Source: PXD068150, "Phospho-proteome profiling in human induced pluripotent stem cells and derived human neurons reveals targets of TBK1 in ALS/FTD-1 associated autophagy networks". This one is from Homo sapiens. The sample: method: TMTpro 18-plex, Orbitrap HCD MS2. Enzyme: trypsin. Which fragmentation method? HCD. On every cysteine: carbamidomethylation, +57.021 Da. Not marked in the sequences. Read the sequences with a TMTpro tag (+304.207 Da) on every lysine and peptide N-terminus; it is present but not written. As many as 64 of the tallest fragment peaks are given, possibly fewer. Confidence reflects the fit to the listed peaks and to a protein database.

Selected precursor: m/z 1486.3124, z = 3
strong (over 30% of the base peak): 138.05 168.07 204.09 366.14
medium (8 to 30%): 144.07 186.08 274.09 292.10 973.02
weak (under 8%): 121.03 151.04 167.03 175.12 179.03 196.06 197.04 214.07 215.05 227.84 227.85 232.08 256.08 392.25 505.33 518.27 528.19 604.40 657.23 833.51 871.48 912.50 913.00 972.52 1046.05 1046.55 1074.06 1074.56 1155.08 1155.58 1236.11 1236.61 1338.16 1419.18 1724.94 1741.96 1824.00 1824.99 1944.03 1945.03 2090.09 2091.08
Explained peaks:
138.05  HexNAc fragment oxonium
144.07  HexNAc fragment oxonium
168.07  HexNAc-2H2O oxonium
175.12  y(1)
186.08  HexNAc-H2O oxonium
204.09  HexNAc oxonium
274.09  NeuAc-H2O oxonium
292.10  NeuAc oxonium
366.14  HexHexNAc oxonium
392.25  b(1)
505.33  b(2)
518.27  y(5)
528.19  Hex2HexNAc oxonium
604.40  b(3)
657.23  HexHexNAcNeuAc oxonium
833.51  b(5)
972.52  Y1++
973.02  Y1++ M+1
1074.06  Y2++
1074.56  Y2++ M+1
1155.08  Y3++
1155.58  Y3++ M+1
1236.11  Y4++
1236.61  Y4++ M+1
1944.03  Y1
1945.03  Y1 M+1
2090.09  Y1+Fuc
2091.08  Y1+Fuc M+1
Possible identities: {"SLVTQYLN[Glycan:HexNAc5Hex6Fuc1NeuAc2]ATGNR": 0.90}
Modified residues: an N-glycan of composition HexNAc5Hex6Fuc1NeuAc2 on N8 | Calculated monoisotopic mass: 4455.9116 Da | Protein match: Amino acid transporter heavy chain SLC3A2 (SLC3A2, P08195) | Protein's organism: Homo sapiens | Measured neutral mass: 4455.915 Da | Order taken from the database: T4-Q5, Y6-N8, A9-N12